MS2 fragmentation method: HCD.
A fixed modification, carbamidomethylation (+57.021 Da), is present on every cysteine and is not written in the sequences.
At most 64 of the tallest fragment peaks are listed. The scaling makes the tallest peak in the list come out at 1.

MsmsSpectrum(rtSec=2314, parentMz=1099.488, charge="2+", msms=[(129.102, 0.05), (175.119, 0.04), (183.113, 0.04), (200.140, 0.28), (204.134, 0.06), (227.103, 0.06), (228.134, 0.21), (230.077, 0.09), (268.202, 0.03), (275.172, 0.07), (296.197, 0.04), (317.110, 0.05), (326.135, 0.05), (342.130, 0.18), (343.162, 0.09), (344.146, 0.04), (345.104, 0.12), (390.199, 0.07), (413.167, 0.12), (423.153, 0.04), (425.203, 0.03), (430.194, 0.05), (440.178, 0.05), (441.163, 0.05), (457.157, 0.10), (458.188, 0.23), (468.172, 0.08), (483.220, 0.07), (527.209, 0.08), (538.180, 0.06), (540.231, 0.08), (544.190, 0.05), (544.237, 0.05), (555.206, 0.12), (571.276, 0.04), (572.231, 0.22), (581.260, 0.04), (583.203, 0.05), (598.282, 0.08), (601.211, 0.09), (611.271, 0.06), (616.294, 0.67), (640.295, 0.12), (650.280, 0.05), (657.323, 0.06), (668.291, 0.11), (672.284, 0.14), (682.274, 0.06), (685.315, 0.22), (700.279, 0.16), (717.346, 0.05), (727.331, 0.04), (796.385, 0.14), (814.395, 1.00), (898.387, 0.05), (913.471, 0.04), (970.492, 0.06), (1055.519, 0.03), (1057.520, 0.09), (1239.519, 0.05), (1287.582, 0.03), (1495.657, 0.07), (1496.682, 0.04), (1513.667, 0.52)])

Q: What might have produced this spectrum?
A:
#1 NLDDNIPEDDSGVPTPEDAGK (near certain)

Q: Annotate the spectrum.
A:
129.102	y1-H2O
200.140	a2
204.134	y2
227.103	int PE
228.134	b2
230.077	int DN
275.172	y3
326.135	b3-NH3
342.130	int PED
343.162	b3
344.146	int LDD
345.104	int DDN
390.199	y4
413.167	int PEDA
425.203	int PTPE
430.194	a4
440.178	b4-H2O
441.163	b4-NH3
457.157	int PEDD
458.188	b4
540.231	int PTPED
544.190	int PEDDS
544.237	a5
555.206	b5-NH3
572.231	b5
598.282	y6-H2O
601.211	int PEDDSG
611.271	int PTPEDA
616.294	y6
657.323	a6
668.291	b6-NH3
685.315	b6
717.346	y7
796.385	y8-H2O
814.395	y8
913.471	y9
970.492	y10
1057.520	y11
1287.582	y13
1495.657	y15-H2O
1513.667	y15

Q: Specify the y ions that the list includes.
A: y2, y3, y4, y6, y7, y8, y9, y10, y11, y13 and y15.

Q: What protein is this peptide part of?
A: SAM and SH3 domain-containing protein 3 (SASH3, O75995), residues 47 to 67.